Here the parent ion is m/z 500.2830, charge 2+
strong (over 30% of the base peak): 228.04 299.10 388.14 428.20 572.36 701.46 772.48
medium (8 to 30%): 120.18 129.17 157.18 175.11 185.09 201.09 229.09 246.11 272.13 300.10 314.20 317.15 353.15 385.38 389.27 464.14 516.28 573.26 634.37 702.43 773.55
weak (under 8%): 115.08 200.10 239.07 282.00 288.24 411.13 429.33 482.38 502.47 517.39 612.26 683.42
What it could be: {"[+43.0058]-ALAEALAAAR": 0.85, "something else": 0.15}
Mods: carbamylation on the N-terminus; Elemental formula: C42H74N14O14; Monoisotopic mass: 998.5509 Da; Precursor mass error: +0.6 ppm; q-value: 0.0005; Protein's organism: Methylorubrum extorquens; Order taken from the database: A5-L6
Fragment matches: y7 (701.46), b2 (228.04), y6 (572.36), y4 (388.14), y8 (772.48), b3 (299.10), b4 (428.20), y3 (317.15), y7 iso1 (702.43), y1 (175.11), y1-H2O (157.18), y6 iso1 (573.26), y2 (246.11), y8 iso1 (773.55), y4 iso1 (389.27), b1 (115.08), a2 (200.10), b4-NH3 (411.13), b6 (612.26), b4 iso1 (429.33)

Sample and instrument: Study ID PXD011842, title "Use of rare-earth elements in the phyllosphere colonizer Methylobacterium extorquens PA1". The sample was obtained from Methylorubrum extorquens PA1. Sample details: strain: PA1; material: bacterial cells. Protein cleavage by trypsin. The mass spectrometer used was Orbitrap Fusion, with HCD as the fragmentation method. Fragment m/z values are accurate only to about 0.5.